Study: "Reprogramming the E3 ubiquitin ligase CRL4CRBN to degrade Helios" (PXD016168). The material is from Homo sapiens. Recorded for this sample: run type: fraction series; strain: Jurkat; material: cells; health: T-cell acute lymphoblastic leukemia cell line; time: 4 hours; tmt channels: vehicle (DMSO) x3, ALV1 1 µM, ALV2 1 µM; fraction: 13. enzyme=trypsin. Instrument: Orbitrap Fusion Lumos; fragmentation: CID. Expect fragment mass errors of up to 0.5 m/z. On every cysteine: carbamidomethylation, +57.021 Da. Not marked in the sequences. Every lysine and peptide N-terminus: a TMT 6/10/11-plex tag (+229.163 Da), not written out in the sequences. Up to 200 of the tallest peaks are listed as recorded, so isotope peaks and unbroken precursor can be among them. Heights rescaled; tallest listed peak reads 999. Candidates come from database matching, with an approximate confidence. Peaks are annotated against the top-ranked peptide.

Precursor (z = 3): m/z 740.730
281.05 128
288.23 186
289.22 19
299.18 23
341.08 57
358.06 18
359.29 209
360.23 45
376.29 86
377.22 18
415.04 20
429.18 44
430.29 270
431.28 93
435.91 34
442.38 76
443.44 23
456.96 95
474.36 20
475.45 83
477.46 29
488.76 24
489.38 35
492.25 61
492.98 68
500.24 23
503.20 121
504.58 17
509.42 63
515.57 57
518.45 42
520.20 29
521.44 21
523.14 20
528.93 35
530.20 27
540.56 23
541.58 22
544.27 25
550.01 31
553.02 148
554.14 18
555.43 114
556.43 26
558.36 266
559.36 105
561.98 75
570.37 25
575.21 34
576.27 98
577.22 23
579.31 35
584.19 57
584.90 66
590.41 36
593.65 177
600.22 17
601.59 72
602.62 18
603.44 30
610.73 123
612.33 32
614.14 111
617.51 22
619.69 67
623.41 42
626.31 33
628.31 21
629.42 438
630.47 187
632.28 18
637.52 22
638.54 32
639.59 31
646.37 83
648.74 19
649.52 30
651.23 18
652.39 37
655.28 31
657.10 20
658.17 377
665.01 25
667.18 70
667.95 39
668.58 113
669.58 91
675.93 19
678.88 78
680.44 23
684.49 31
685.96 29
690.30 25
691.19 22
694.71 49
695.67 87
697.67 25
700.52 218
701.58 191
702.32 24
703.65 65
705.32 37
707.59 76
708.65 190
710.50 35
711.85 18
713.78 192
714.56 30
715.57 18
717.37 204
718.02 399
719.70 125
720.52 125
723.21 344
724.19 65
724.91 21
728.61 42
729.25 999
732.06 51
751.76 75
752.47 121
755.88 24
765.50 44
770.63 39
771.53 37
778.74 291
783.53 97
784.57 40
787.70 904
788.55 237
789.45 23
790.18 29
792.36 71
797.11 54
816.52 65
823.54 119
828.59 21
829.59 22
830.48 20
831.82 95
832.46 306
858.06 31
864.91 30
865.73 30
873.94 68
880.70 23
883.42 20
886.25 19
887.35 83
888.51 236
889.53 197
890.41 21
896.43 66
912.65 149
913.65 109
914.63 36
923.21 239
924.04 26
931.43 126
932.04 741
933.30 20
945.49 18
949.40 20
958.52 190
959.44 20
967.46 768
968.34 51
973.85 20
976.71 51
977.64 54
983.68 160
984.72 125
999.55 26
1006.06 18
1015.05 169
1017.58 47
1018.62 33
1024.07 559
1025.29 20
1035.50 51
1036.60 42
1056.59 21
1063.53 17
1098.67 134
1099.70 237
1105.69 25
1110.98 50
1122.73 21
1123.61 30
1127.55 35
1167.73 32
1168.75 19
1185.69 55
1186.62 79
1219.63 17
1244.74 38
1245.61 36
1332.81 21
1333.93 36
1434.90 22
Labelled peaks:
288.23  y2
359.29  y3
430.29  y4
558.36  y5
629.42  y6
700.52  y7
888.51  y9
1035.50  y10
719.70  y14^2
442.38  b2
555.43  b3
668.58  b4
783.53  b5
912.65  b6
456.96  b6^2
983.68  b7
1098.67  b8
1185.69  b9
593.65  b9^2
1332.81  b10
717.37  b11^2
831.82  b14^2
931.43  b16^2
967.46  b17^2
658.17  b10-H2O^2
708.65  b11-H2O^2
787.70  b13-H2O^2 or y8
360.23  y3 13C
431.28  y4 13C
443.44  b2 13C
556.43  b3 13C
559.36  y5 13C
630.47  y6 13C
784.57  b5 13C
913.65  b6 13C
984.72  b7 13C
1036.60  y10 13C
Peptide matches:
* IVILDEADSM(+15.99)TSAAQAALR [firm]
Modifications: oxidation on M10; Bond coverage: 16 of 18; Source protein: Replication factor C subunit 4 (RFC4, P35249); Measured neutral mass: 2219.168 Da